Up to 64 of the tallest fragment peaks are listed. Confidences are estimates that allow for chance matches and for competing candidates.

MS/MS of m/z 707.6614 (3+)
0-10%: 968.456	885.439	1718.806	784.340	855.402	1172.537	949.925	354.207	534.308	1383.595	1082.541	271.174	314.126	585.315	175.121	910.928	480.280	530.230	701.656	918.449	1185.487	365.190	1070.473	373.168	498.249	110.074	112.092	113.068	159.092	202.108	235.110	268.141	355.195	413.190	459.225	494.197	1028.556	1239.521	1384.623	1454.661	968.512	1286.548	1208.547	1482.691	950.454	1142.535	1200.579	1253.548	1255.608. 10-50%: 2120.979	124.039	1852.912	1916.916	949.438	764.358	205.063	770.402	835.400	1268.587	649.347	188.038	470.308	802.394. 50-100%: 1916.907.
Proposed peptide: GM(ox)PTDAGRGEALNADDVM(ox)IR, 0.90
PTMs: oxidation on M2 and oxidation on M18 | Precursor error: -0.1 ppm | Share of listed intensity explained: 49%
Annotation: [(175.121, "y1"), (205.063, "b2"), (271.174, "y2-NH3"), (470.308, "y4-CH4SO"), (530.230, "b11 2+"), (534.308, "y4"), (701.656, "precursor-H2O 3+"), (764.358, "y6"), (770.402, "y15-CH4SO 2+"), (784.340, "b8-H2O"), (802.394, "y15 2+"), (835.400, "y7"), (885.439, "y8-CH4SO"), (949.438, "y8"), (950.454, "y18-NH3 2+"), (1172.537, "b12"), (1268.587, "b13-H2O"), (1454.661, "b15-H2O"), (1718.806, "y16"), (1852.912, "y18-CH4SO"), (1916.916, "y18"), (2120.979, "precursor")]

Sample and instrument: Experimental condition: organism: Hordeum vulgare; strain: Golden Promise; material: embryo; extract: phosphopeptide enrichment (HAMMOC, titania). Peptides were generated by digestion with trypsin. Run on TripleTOF 5600.